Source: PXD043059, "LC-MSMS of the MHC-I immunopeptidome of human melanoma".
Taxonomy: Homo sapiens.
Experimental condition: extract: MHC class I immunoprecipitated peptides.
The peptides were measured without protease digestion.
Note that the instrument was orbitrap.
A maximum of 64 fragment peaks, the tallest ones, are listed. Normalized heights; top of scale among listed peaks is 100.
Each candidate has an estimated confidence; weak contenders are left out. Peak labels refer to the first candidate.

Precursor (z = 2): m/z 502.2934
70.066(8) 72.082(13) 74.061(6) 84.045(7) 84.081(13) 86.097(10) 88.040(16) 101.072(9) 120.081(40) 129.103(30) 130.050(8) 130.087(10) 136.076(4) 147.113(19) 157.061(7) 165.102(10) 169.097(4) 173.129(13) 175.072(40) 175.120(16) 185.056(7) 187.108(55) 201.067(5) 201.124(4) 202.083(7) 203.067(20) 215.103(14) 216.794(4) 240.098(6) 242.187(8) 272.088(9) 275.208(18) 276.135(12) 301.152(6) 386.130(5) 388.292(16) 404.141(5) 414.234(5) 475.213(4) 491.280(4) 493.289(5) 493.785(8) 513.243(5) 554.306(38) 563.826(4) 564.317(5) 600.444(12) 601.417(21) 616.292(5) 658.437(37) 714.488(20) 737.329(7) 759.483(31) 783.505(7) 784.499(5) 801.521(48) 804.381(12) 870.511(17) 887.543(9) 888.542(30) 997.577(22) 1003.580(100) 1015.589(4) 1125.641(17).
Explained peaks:
147.113 y1+
275.208 y2+
388.292 y3+
600.444 y5+
714.488 y6+
801.521 y7+
203.067 b2+
404.141 b4+
616.292 b6+
129.103 y1-H2O+
130.087 y1-NH3+
783.505 y7-H2O+
784.499 y7-NH3+
185.056 b2-H2O+
272.088 b3-H2O+
386.130 b4-H2O+
88.040 a1+
175.072 a2+
493.289 p-H2O++
493.785 p-NH3++
1003.580 p+
301.152 SNV internal
414.234 SNVI internal
72.082 imm. V
84.081 imm. K-NH3
86.097 imm. L/I
Proposed sequence: DSSNVILKK (0.99)
Modified residues: none; Chemical formula: C43H78N12O15; Monoisotopic mass: 1002.5710 Da; Mass error: +1.3 ppm; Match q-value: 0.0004; Order not fixed by the main ion series: D1-S2, V5-I6